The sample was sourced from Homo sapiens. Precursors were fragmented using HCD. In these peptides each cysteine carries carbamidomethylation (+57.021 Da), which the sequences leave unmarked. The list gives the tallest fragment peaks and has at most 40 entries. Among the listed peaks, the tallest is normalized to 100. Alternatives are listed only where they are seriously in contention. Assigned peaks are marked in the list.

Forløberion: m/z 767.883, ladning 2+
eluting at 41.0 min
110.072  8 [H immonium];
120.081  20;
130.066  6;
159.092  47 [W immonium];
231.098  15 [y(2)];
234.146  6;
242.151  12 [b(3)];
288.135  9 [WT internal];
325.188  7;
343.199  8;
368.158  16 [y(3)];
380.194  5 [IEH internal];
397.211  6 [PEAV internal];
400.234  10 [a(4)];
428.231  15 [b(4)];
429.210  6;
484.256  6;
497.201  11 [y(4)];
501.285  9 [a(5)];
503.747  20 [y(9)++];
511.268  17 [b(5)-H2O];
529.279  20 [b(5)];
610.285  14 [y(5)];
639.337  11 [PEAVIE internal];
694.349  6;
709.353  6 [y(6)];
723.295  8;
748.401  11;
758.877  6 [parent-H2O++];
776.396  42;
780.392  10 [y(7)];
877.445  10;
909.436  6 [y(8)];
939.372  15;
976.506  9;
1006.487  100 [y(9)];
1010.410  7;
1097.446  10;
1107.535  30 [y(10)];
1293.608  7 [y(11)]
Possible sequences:
1. AGLWTPEAVIEHPD (99%)
PTMs: none; Cleavages seen: 10 of 13; Organism: Homo sapiens